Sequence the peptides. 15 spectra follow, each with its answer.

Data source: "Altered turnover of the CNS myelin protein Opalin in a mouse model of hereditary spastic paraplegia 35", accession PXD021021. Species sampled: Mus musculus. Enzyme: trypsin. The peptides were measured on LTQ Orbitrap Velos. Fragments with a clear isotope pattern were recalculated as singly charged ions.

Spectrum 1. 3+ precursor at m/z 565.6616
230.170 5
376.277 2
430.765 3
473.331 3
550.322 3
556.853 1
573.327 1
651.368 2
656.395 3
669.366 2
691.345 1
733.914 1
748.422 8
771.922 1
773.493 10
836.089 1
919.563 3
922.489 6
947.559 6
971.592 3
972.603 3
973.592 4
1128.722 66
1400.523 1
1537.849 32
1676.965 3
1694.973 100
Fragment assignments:
m/z 230.17: tag ion
m/z 376.28: y1
m/z 430.77: b4++
m/z 550.32: y2
m/z 573.33: b7++
m/z 651.37: y3
m/z 748.42: y4
m/z 773.49: b3
m/z 919.56: a5
m/z 922.49: y6
m/z 947.56: b5
m/z 1694.97: prec
Potential peptides:
* (tmt)-K(tmt)ADSSPTC(pam)K(tmt) (confidence 90%)
Modifications: a TMT 6/10/11-plex tag on the N-terminus, a TMT 6/10/11-plex tag on K1, propionamide on C8 and a TMT 6/10/11-plex tag on K9; Formula: C64[13C]12H130N15[15N]3O22S; Mass error: -0.7 ppm; Bonds covered: 6 of 8; Protein match: FXYD domain-containing ion transport regulator (Fxyd7, Q6P8R9); Protein's organism: Mus musculus

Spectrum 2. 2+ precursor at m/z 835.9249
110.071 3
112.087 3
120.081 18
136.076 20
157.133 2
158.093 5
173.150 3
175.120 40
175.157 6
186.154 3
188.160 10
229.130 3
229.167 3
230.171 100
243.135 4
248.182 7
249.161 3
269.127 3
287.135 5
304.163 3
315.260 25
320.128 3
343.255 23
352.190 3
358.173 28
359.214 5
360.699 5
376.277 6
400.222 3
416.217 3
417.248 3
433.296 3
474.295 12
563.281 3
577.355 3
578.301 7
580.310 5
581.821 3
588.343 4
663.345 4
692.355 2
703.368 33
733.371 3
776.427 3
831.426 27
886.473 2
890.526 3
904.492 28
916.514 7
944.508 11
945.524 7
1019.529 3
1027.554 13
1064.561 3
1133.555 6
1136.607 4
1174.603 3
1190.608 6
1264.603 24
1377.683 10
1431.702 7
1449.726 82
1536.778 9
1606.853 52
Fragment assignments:
m/z 112.09: R-NH3 immonium
m/z 136.08: Y immonium
m/z 158.09: y1-NH3
m/z 175.12: y1
m/z 230.17: tag ion
m/z 287.14: y2-NH3
m/z 304.16: y2
m/z 315.26: a1
m/z 343.26: b1
m/z 400.22: y3-NH3
m/z 417.25: y3
m/z 474.30: b2
m/z 563.28: y4-NH3
m/z 580.31: y4
m/z 588.34: b3
m/z 663.35: y5-CH4SO
m/z 703.37: b4
m/z 831.43: b5
m/z 904.49: y7-CH4SO
m/z 916.51: a6
m/z 944.51: b6
m/z 1027.55: b7-CH4SO
m/z 1133.56: y9-CH4SO
m/z 1190.61: b8-CH4SO
m/z 1264.60: y10-CH4SO
Potential peptides:
* (tmt)-IMNDQLM(ox)YLER (confidence 99%)
Modifications: a TMT 6/10/11-plex tag on the N-terminus and oxidation on M7; Formula: C69[13C]4H120N17[15N]O22S2; Mass error: -1.1 ppm; Bonds covered: 10 of 10; Protein match: Glutamate carboxypeptidase 2 (Folh1, O35409); Protein's organism: Mus musculus

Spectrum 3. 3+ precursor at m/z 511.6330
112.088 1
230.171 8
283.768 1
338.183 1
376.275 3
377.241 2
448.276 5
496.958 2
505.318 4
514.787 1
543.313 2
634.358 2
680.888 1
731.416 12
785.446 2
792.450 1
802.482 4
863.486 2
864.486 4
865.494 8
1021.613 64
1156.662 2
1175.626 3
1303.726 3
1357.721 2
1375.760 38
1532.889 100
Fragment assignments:
m/z 112.09: R-NH3 immonium
m/z 230.17: tag ion
m/z 376.28: y1
m/z 377.24: b1
m/z 448.28: b2
m/z 505.32: y2
m/z 514.79: b7++
m/z 543.31: y7++
m/z 634.36: y3
m/z 731.42: y4
m/z 785.45: b5-NH3
m/z 802.48: b5
m/z 1156.66: y8
m/z 1532.89: prec
Potential peptides:
* (tmt)-FAPTRPEEK(tmt) (confidence 90%)
Modifications: a TMT 6/10/11-plex tag on the N-terminus and a TMT 6/10/11-plex tag on K9; Formula: C64[13C]8H115N15[15N]2O19; Mass error: +0.5 ppm; Bonds covered: 6 of 8; Protein match: Ubiquinol-cytochrome c reductase complex assembly factor 2 (Uqcc2, Q9CQY6); Protein's organism: Mus musculus

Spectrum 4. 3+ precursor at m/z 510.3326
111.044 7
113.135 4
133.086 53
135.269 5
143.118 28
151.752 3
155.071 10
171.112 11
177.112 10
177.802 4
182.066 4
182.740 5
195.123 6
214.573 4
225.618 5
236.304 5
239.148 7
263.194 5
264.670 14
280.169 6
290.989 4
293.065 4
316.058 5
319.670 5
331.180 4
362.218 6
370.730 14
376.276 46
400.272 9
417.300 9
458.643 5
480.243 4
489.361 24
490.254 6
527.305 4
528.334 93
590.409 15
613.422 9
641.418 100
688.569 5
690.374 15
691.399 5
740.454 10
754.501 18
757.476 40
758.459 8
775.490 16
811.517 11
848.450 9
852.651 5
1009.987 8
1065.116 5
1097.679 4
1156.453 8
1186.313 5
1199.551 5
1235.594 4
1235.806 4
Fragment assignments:
m/z 143.12: int LG-CO
m/z 171.11: int LG
m/z 376.28: y1
m/z 400.27: b2
m/z 489.36: y2
m/z 528.33: b3
m/z 590.41: y3
m/z 613.42: a4
m/z 641.42: b4
m/z 754.50: b5
m/z 757.48: y5-H2O
m/z 758.46: y5-NH3
m/z 775.49: y5
m/z 811.52: b6
Potential peptides:
* (tmt)-GLQILGQTLK(tmt) (confidence 99%)
Modifications: a TMT 6/10/11-plex tag on the N-terminus and a TMT 6/10/11-plex tag on K10; Formula: C64[13C]8H127N15[15N]2O18; Mass error: +0.4 ppm; Bonds covered: 8 of 9

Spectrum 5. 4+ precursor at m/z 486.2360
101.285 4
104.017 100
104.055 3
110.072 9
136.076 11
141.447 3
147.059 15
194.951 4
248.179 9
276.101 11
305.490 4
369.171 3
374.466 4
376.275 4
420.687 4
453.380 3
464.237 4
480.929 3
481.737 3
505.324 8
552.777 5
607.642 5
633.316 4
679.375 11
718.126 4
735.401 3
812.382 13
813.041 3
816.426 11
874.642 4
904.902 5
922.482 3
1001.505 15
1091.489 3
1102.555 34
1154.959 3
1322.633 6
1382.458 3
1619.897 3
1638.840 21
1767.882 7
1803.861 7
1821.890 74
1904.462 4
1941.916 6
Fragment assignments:
m/z 110.07: H immonium
m/z 136.08: Y immonium
m/z 376.28: y1
m/z 464.24: y5-NH3++
m/z 481.74: prec-H2O++++
m/z 505.32: y2
m/z 633.32: y8++
m/z 679.38: y3
m/z 816.43: y4
m/z 1001.51: y6
m/z 1102.56: y7
m/z 1322.63: y9
m/z 1941.92: prec
Potential peptides:
* (tmt)-C(pam)ESGYTGQHC(pam)EK(tmt) (confidence 99%)
Modifications: a TMT 6/10/11-plex tag on the N-terminus, propionamide on C1, propionamide on C10 and a TMT 6/10/11-plex tag on K12; Formula: C75[13C]8H130N20[15N]2O27S2; Mass error: +1.2 ppm; Bonds covered: 8 of 11; Protein match: Tomoregulin-1 (Tmeff1, Q6PFE7); Protein's organism: Mus musculus

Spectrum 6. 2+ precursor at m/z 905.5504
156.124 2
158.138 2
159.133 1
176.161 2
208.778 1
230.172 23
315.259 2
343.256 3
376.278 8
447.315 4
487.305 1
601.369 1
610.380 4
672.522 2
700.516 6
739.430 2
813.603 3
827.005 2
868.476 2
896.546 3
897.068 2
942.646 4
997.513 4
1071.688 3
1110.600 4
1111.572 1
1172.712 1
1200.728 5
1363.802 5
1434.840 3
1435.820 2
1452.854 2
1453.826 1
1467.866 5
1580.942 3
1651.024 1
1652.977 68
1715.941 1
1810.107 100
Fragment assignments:
m/z 230.17: tag ion
m/z 315.26: a1
m/z 343.26: b1
m/z 376.28: y1
m/z 447.32: y2
m/z 610.38: y3
m/z 672.52: a2
m/z 700.52: b2
m/z 739.43: y4
m/z 813.60: b3
m/z 868.48: y5
m/z 896.55: prec-H2O++
m/z 942.65: b4
m/z 997.51: y6
m/z 1071.69: b5
m/z 1110.60: y7
m/z 1200.73: b6
m/z 1363.80: b7
m/z 1434.84: b8
m/z 1467.87: y8
m/z 1810.11: prec
Potential peptides:
* (tmt)-IK(tmt)IEEEYAK(tmt) (confidence 99%)
Modifications: a TMT 6/10/11-plex tag on the N-terminus, a TMT 6/10/11-plex tag on K2 and a TMT 6/10/11-plex tag on K9; Formula: C75[13C]12H143N14[15N]3O23; Mass error: +0.3 ppm; Bonds covered: 8 of 8; Protein match: Growth arrest-specific protein 7 (Gas7, Q60780); Protein's organism: Mus musculus

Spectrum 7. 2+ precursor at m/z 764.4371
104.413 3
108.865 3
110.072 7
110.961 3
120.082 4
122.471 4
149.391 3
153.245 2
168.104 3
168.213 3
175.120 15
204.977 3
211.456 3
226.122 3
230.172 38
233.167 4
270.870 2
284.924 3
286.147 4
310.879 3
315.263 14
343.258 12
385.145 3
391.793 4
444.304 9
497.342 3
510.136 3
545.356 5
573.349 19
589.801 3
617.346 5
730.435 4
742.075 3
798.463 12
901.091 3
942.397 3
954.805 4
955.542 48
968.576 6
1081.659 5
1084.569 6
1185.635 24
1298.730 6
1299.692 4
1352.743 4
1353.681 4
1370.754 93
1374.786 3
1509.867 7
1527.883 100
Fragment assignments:
m/z 175.12: y1
m/z 230.17: tag ion
m/z 286.15: y2-NH3
m/z 315.26: a1
m/z 343.26: b1
m/z 444.30: b2
m/z 545.36: a3
m/z 573.35: b3
m/z 617.35: y6
m/z 730.44: y7
m/z 798.46: b5
m/z 955.54: y9
m/z 968.58: b7
m/z 1081.66: b8
m/z 1084.57: y10
m/z 1185.64: y11
m/z 1527.88: prec
Potential peptides:
* (tmt)-LTEPQLGLGSQR (confidence 99%)
Modifications: a TMT 6/10/11-plex tag on the N-terminus; Formula: C63[13C]4H115N18[15N]O21; Mass error: -1.5 ppm; Bonds covered: 8 of 11; Protein match: Stromal interaction molecule 1 (Stim1, P70302); Protein's organism: Mus musculus

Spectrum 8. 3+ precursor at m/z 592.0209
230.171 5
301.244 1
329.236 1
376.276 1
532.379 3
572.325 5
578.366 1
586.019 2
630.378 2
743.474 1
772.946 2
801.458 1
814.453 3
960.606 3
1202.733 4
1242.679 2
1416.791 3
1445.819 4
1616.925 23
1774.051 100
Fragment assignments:
m/z 230.17: tag ion
m/z 301.24: a1
m/z 329.24: b1
m/z 376.28: y1
m/z 532.38: y2
m/z 572.33: b4
m/z 586.02: prec-H2O+++
m/z 630.38: y3-NH3
m/z 814.45: b6
m/z 960.61: y6
m/z 1202.73: y8
m/z 1242.68: b10
m/z 1445.82: y11
m/z 1774.05: prec
Potential peptides:
* (tmt)-VAGDIESLLDRK(tmt) (confidence 90%)
Modifications: a TMT 6/10/11-plex tag on the N-terminus and a TMT 6/10/11-plex tag on K12; Formula: C72[13C]8H138N18[15N]2O24; Mass error: +0.4 ppm; Bonds covered: 5 of 11; Protein match: Voltage-dependent calcium channel subunit alpha-2/delta-2 (Cacna2d2, Q6PHS9); Protein's organism: Mus musculus

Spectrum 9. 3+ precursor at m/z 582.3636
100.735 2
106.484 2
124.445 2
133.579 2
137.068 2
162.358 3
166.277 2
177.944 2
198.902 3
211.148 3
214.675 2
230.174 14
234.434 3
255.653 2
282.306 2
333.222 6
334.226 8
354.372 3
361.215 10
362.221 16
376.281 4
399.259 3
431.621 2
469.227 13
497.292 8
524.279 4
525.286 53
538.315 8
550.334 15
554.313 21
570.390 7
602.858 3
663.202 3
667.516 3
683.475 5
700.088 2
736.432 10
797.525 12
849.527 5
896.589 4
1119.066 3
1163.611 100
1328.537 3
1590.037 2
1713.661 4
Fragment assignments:
m/z 230.17: tag ion
m/z 376.28: y1
m/z 550.33: y2
m/z 570.39: b3
m/z 683.48: b4
m/z 736.43: y4
m/z 797.53: b5
m/z 849.53: y5
m/z 896.59: b6
Potential peptides:
* (tmt)-LININVLSVC(pam)K(tmt) (confidence 90%)
Modifications: a TMT 6/10/11-plex tag on the N-terminus, propionamide on C10 and a TMT 6/10/11-plex tag on K11; Formula: C73[13C]8H143N17[15N]2O20S; Mass error: +0.2 ppm; Bonds covered: 7 of 10; Protein match: Very-long-chain 3-oxoacyl-CoA reductase (Hsd17b12, O70503); Protein's organism: Mus musculus

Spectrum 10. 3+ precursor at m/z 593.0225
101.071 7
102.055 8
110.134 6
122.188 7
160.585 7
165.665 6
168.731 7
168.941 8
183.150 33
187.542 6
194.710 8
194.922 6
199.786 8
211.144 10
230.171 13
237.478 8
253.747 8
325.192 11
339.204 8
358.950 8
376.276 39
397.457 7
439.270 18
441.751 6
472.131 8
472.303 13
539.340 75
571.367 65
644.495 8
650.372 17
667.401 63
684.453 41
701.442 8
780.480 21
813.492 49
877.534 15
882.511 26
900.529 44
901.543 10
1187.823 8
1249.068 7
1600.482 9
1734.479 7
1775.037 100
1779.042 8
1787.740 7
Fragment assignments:
m/z 101.07: Q immonium
m/z 102.06: E immonium
m/z 183.15: int PL-CO
m/z 211.14: int PL
m/z 230.17: tag ion
m/z 339.20: int PLQ
m/z 376.28: y1
m/z 439.27: y5++
m/z 472.30: b2
m/z 539.34: y2
m/z 571.37: b3
m/z 650.37: y3-NH3
m/z 667.40: y3
m/z 684.45: b4
m/z 780.48: y4
m/z 813.49: b5
m/z 877.53: y5
m/z 882.51: b6-H2O
m/z 900.53: b6
Potential peptides:
* (tmt)-ELVIESPLQYK(tmt) (confidence 99%)
Modifications: a TMT 6/10/11-plex tag on the N-terminus and a TMT 6/10/11-plex tag on K11; Formula: C77[13C]8H139N15[15N]2O23; Mass error: +1.0 ppm; Bonds covered: 9 of 10; Protein match: Dedicator of cytokinesis 9 (Dock9, F8VPN7); Protein's organism: Mus musculus

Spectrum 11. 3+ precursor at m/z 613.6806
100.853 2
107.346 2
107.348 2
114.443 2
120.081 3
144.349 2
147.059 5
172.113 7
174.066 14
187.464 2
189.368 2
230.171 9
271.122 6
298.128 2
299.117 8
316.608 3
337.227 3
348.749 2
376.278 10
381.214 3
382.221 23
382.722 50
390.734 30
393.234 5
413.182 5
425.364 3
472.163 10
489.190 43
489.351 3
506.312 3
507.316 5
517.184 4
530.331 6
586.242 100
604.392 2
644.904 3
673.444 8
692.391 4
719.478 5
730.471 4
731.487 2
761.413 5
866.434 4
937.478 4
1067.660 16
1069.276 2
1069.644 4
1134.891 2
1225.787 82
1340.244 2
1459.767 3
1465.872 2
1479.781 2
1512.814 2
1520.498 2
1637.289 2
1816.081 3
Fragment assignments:
m/z 230.17: tag ion
m/z 337.23: y4++
m/z 376.28: y1
m/z 393.23: b1
m/z 489.35: y2
m/z 673.44: y4
m/z 692.39: b3
m/z 730.47: y5
m/z 866.43: b4
m/z 937.48: b5
Potential peptides:
* (tmt)-YWLC(pam)AATGPSIK(tmt) (confidence 90%)
Modifications: a TMT 6/10/11-plex tag on the N-terminus, propionamide on C4 and a TMT 6/10/11-plex tag on K12; Formula: C80[13C]8H137N17[15N]2O21S; Mass error: +1.8 ppm; Bonds covered: 8 of 11; Protein match: Small ribosomal subunit protein RACK1 (Rack1, P68040); Protein's organism: Mus musculus

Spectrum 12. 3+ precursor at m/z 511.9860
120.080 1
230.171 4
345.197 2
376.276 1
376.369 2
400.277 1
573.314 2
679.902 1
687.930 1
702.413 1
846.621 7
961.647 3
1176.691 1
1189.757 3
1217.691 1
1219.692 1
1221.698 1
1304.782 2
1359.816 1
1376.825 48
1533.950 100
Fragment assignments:
m/z 230.17: tag ion
m/z 345.20: b1
m/z 376.28: y1
m/z 573.31: b3
m/z 846.62: y3
m/z 961.65: y4
m/z 1189.76: y6
m/z 1533.95: prec
Potential peptides:
* (tmt)-DLDDLK(tmt)K(tmt) (confidence 90%)
Modifications: a TMT 6/10/11-plex tag on the N-terminus, a TMT 6/10/11-plex tag on K6 and a TMT 6/10/11-plex tag on K7; Formula: C60[13C]12H123N12[15N]3O20; Mass error: -1.3 ppm; Bonds covered: 4 of 6

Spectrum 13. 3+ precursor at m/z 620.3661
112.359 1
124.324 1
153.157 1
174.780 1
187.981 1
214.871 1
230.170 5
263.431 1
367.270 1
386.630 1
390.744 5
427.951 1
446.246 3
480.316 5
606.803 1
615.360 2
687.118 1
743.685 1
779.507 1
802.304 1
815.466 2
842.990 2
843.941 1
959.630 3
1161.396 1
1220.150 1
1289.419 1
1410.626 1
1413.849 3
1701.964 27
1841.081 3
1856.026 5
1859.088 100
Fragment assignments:
m/z 230.17: tag ion
m/z 367.27: y2++
m/z 446.25: b2
m/z 480.32: y4++
m/z 959.63: y4
m/z 1413.85: y8
m/z 1859.09: prec
Potential peptides:
* (tmt)-SEPTQQPEK(tmt)K(tmt) (confidence 90%)
Modifications: a TMT 6/10/11-plex tag on the N-terminus, a TMT 6/10/11-plex tag on K9 and a TMT 6/10/11-plex tag on K10; Formula: C73[13C]12H142N17[15N]3O25; Mass error: -0.2 ppm; Bonds covered: 3 of 9; Protein match: Atlastin-1 (Atl1, Q8BH66); Protein's organism: Mus musculus

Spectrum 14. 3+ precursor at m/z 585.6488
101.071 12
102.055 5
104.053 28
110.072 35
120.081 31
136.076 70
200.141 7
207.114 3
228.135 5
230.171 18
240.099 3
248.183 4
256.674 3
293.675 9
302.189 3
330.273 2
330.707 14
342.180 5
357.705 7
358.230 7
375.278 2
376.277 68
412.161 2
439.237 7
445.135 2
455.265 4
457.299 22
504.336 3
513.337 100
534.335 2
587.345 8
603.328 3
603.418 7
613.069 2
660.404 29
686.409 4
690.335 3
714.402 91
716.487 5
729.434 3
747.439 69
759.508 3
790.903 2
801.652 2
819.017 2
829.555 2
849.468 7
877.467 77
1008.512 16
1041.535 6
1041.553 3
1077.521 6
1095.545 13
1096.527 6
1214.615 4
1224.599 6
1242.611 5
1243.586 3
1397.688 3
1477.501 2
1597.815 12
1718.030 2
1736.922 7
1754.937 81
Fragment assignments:
m/z 101.07: Q immonium
m/z 102.06: E immonium
m/z 104.05: M immonium
m/z 110.07: H immonium
m/z 120.08: F immonium
m/z 136.08: Y immonium
m/z 230.17: tag ion
m/z 330.71: y3++
m/z 358.23: b1
m/z 376.28: y1
m/z 457.30: b2
m/z 513.34: y2
m/z 660.40: y3
m/z 686.41: a4
m/z 690.34: b9++
m/z 714.40: b4
m/z 729.43: y4-H2O
m/z 747.44: y4
m/z 849.47: a5
m/z 877.47: b5
m/z 1008.51: b6
m/z 1041.54: y6
m/z 1077.52: b7-H2O
m/z 1095.55: b7
m/z 1214.62: a8
m/z 1224.60: b8-H2O
m/z 1242.61: b8
m/z 1754.94: prec
Potential peptides:
* (tmt)-QVEQYMSFHK(tmt) (confidence 99%)
Modifications: a TMT 6/10/11-plex tag on the N-terminus and a TMT 6/10/11-plex tag on K10; Formula: C74[13C]8H125N17[15N]2O21S; Mass error: +1.1 ppm; Bonds covered: 8 of 9

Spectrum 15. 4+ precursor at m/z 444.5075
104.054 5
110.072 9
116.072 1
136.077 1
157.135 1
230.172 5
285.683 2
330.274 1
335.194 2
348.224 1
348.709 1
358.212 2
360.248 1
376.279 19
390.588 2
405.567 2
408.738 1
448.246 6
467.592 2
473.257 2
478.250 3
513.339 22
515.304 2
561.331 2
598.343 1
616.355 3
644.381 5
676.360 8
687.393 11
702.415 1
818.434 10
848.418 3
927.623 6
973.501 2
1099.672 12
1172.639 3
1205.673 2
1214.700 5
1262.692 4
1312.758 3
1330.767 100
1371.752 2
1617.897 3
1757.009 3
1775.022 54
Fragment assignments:
m/z 104.05: M immonium
m/z 110.07: H immonium
m/z 230.17: tag ion
m/z 285.68: y3++
m/z 348.22: y5+++
m/z 376.28: y1
m/z 448.25: b2
m/z 513.34: y2
m/z 561.33: b3
m/z 676.36: b4
m/z 927.62: y4
m/z 1099.67: y6
m/z 1205.67: b7
m/z 1214.70: y7
m/z 1262.69: b8
m/z 1775.02: prec
Potential peptides:
* (tmt)-SMIDGDK(tmt)GHK(tmt) (confidence 99%)
Modifications: a TMT 6/10/11-plex tag on the N-terminus, a TMT 6/10/11-plex tag on K7 and a TMT 6/10/11-plex tag on K10; Formula: C68[13C]12H134N17[15N]3O22S; Mass error: -0.4 ppm; Bonds covered: 8 of 9; Protein match: Voltage-dependent calcium channel subunit alpha-2/delta-2 (Cacna2d2, Q6PHS9); Protein's organism: Mus musculus